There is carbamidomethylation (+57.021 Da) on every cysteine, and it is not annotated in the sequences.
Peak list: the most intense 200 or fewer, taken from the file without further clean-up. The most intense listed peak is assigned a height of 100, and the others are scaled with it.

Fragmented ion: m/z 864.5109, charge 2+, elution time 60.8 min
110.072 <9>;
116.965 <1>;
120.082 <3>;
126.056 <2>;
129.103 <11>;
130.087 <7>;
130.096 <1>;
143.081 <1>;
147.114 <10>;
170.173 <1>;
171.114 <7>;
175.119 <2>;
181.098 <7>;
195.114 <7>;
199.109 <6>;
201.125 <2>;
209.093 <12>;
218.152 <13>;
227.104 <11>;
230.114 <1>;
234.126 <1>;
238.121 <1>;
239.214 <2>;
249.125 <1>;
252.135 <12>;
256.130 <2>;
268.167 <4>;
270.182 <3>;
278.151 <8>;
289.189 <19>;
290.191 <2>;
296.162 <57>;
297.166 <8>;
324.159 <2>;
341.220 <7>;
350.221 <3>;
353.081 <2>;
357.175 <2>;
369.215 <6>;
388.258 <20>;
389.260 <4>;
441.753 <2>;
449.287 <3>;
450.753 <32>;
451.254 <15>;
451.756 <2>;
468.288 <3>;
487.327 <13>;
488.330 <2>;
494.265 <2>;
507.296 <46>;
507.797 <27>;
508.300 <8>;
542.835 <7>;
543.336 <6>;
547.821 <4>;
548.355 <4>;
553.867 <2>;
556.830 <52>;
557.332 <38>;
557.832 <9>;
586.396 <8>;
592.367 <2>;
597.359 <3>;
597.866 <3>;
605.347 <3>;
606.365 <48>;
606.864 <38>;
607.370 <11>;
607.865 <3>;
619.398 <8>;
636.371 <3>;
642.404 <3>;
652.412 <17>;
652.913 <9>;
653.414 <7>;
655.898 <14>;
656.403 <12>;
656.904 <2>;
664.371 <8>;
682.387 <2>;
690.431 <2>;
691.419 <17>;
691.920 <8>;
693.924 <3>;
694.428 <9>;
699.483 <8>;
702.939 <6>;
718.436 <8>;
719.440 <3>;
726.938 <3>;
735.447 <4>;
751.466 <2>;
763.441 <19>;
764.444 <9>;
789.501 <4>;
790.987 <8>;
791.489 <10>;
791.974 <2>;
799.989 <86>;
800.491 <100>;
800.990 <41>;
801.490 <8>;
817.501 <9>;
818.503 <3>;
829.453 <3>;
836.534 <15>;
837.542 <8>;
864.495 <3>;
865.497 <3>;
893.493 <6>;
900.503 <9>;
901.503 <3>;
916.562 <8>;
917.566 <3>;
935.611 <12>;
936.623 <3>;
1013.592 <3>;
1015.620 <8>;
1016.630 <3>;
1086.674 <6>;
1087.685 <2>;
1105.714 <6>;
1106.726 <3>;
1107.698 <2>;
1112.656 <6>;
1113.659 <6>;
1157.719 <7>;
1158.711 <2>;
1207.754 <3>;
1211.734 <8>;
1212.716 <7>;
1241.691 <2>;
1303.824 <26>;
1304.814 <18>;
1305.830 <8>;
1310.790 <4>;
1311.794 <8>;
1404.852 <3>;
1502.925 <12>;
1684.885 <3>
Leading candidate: [Acetyl]-SPPTPTGLVHLVVVAAK
Confidence: 99%
Next best: none in contention
Mass error: +5.3 ppm
Matched intensity: 47%
Bond coverage: 14 of 16
From protein: Uncharacterized protein KIAA2013 (KIAA2013, Q8IYS2)
Position in protein: 251-267
Organism: Homo sapiens
Stretches of unproven order: P5-T6, G7-L8
Fragment matches:
- 110.07: imm H
- 129.10: y1-H2O
- 130.09: y1-NH3
- 147.11: y1
- 199.11: a2
- 201.13: y2-NH3
- 209.09: b2-H2O
- 218.15: y2
- 227.10: b2
- 238.12: int PTG-H2O
- 256.13: int PTG
- 270.18: int GLV
- 289.19: y3
- 290.19: y3 iso1
- 296.16: a3
- 297.17: a3 iso1
- 324.16: b3
- 341.22: int VVAA
- 350.22: int LVH
- 369.22: int PTGL
- 388.26: y4
- 389.26: y4 iso1
- 449.29: int VHLV
- 468.29: int PTGLV
- 487.33: y5
- 488.33: y5 iso1
- 494.27: int PPTPT
- 586.40: y6
- 605.35: int PTGLVH
- 652.41: y13^2
- 652.91: y13^2 iso1
- 653.41: y13^2 iso2
- 693.92: y14-H2O^2
- 694.43: y14-NH3^2
- 699.48: y7
- 702.94: y14^2
- 751.47: y15^2
- 790.99: y16-H2O^2
- 791.49: y16-NH3^2
- 799.99: y16^2
- 800.49: y16^2 iso1
- 800.99: y16^2 iso2
- 801.49: y16^2 iso3
- 836.53: y8
- 837.54: y8 iso1
- 935.61: y9
- 1105.71: y11
- 1106.73: y11 iso1
- 1241.69: b12
- 1303.82: y13
- 1404.85: y14

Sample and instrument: Taxonomy: Homo sapiens. Protein cleavage by trypsin. Fragmentation method: HCD.